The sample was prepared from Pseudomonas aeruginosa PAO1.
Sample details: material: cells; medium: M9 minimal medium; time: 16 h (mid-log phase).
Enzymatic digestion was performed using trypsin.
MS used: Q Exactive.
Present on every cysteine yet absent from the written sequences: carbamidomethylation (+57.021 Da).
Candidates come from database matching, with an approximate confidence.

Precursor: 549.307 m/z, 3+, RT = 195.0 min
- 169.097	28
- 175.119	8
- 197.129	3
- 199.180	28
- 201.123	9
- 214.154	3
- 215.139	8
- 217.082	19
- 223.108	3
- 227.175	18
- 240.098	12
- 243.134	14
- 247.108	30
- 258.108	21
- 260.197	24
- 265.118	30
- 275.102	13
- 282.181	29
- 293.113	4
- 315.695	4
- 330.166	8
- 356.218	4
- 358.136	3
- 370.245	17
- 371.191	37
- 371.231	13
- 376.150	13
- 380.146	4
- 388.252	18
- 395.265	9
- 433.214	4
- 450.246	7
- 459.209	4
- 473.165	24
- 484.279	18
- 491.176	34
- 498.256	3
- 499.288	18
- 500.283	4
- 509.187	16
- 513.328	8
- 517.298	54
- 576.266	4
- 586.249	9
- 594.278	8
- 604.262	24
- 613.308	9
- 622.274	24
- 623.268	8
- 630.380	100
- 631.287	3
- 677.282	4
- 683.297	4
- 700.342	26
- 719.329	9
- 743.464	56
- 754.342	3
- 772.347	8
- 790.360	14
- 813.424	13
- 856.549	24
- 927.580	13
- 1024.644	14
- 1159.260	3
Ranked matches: {"EYTDLPALLLEQIK": 0.99}
Modified residues: none
Calculated mass: 1644.8974 Da
Cleavages seen: 10 of 13
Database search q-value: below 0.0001
Organism: Pseudomonas aeruginosa
Fragment assignments: 169.097 [int(PA)], 199.180 [int(LL-CO)], 215.139 [int(LE-CO)], 217.082 [int(TD)], 227.175 [int(LL)], 240.098 [int(EQ-H2O)], 243.134 [int(LE)], 258.108 [int(EQ)], 260.197 [y2], 265.118 [a2], 275.102 [b2-H2O], 282.181 [int(LPA)], 293.113 [b2], 315.695 [y5++], 330.166 [int(TDL)], 356.218 [int(LLE)], 370.245 [y3-H2O], 371.191 [int(LEQ)], 371.231 [y3-NH3], 376.150 [b3-H2O], 380.146 [int(YTD)], 388.252 [y3], 395.265 [int(LPAL)], 484.279 [int(LLEQ)], 491.176 [b4-H2O], 499.288 [y4-H2O], 509.187 [b4], 517.298 [y4], 594.278 [a5], 604.262 [b5-H2O], 622.274 [b5], 630.380 [y5], 719.329 [b6], 743.464 [y6], 772.347 [b7-H2O], 790.360 [b7], 856.549 [y7], 927.580 [y8], 1024.644 [y9]
Probably co-isolated: VGSFEQALISYFQR, 3+, precursor 548.95. Ions: 175.119 [y1], 450.246 [y3], 613.308 [y4], 700.342 [y5], 813.424 [y6]